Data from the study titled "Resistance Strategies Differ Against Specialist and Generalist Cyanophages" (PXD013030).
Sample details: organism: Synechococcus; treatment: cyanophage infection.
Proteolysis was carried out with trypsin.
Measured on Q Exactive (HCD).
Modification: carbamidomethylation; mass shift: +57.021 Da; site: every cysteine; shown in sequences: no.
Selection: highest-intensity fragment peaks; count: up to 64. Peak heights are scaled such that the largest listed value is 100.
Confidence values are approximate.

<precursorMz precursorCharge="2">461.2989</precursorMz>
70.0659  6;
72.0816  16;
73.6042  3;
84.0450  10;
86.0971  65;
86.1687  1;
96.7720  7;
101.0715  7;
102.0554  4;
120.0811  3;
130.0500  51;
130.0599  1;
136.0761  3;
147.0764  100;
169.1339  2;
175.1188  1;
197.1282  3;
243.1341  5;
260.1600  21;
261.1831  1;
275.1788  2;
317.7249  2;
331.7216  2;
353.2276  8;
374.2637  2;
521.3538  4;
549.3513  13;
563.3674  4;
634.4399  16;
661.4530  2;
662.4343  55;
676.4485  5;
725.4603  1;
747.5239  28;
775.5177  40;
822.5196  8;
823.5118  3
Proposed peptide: VPRPVLLQ 0.70; alternatively VPRPVLIQ 0.25
Measured neutral mass: 920.583 Da
Marked peaks (best match): y1 (147.0764); imm. L/I (86.0971); b6 (662.4343); y1-NH3 (130.0500); b7 (775.5177); a7 (747.5239); y2 (260.1600); imm. V (72.0816); a6 (634.4399); b5 (549.3513); imm. Q-NH3 (84.0450); y7 (822.5196); b3 (353.2276); imm. Q (101.0715); imm. P (70.0659); y2-NH3 (243.1341); int(PRPVLL) (676.4485); int(PRPVL) (563.3674); a5 (521.3538); b2 (197.1282); a2 (169.1339); b6++ (331.7216); b5++ (275.1788); y6 (725.4603)